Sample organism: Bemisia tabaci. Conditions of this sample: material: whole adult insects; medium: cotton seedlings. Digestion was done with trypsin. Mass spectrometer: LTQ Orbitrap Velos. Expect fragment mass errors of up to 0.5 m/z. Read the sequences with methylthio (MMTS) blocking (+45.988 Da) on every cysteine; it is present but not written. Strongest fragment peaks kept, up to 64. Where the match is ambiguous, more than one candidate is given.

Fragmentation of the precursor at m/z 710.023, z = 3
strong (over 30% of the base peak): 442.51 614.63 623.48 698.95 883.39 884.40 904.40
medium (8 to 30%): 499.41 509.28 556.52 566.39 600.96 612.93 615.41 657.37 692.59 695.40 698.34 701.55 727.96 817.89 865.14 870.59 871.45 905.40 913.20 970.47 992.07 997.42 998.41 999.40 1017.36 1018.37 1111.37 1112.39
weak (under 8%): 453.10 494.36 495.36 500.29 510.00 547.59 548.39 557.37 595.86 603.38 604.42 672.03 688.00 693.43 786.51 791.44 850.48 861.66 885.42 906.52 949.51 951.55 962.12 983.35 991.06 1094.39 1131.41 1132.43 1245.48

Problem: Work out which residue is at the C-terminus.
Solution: That is lysine (K).

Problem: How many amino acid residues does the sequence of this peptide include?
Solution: 18 residues in total.

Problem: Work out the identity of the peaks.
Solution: 494.36 (y4), 657.37 (y5), 883.39 (y7), 442.51 (y7²⁺), 997.42 (y8), 499.41 (y8²⁺), 1111.37 (y9), 556.52 (y9²⁺), 612.93 (y10²⁺), 913.20 (y15²⁺), 970.47 (y16²⁺), 904.40 (b8), 1017.36 (b9), 509.28 (b9²⁺), 1131.41 (b10), 566.39 (b10²⁺), 1245.48 (b11), 623.48 (b11²⁺), 817.89 (b14²⁺), 884.40 (y7+i), 905.40 (b8+i), 998.41 (y8+i), 1018.37 (b9+i), 1112.39 (y9+i)

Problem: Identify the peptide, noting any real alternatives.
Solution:
1) STDPKDFLINNPEYSFLK (0.99)

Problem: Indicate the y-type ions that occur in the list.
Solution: y4, y5, y7, y8, y9, y10, y15 and y16.